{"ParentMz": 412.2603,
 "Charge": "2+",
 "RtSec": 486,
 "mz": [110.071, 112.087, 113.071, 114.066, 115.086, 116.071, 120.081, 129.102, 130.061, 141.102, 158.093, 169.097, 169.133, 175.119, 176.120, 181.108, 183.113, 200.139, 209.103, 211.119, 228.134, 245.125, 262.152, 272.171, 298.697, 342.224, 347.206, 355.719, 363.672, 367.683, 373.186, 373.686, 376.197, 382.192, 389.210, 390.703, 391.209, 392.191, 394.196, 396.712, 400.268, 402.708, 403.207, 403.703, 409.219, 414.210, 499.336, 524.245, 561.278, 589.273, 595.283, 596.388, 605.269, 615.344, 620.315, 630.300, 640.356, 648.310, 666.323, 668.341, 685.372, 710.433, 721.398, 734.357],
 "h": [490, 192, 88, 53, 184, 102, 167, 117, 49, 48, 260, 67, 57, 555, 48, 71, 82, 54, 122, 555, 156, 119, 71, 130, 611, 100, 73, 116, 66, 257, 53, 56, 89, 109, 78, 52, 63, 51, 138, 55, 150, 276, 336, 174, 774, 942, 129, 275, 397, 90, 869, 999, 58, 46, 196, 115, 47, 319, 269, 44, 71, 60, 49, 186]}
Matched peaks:
mz,ion
596.388,y5
298.697,y5(2+)
175.119,y1
158.093,y1-NH3
112.087,R-NH3 immonium
228.134,b2
400.268,y3
272.171,y2
499.336,y4
355.719,y6(2+)
347.206,y6-NH3(2+)
710.433,y6
200.139,a2
176.120,y1 iso1
Ranking:
- INPVKPR, 99%
Chemical formula: C37H66N12O9; Error: -1.8 ppm; Intensity explained: 28%; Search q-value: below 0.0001; Precursor neutral mass: 822.506 Da; Order taken from the database: none
Probable co-eluting peptide: ARADFSR/2 at m/z 411.72, with y2 262.152, y3 409.219, b4 414.210, y4 524.245, b5 561.278, y5 595.283, b6 648.310

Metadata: Sample source (organism): Akkermansia muciniphila ATCC BAA-835. Experimental condition: strain: MucT (ATCC BAA-835); material: cells; medium: basal medium; treatment: vehicle control; time: 21 h. The protease used was trypsin. How were the spectra acquired? On Orbitrap Exploris 480, using HCD.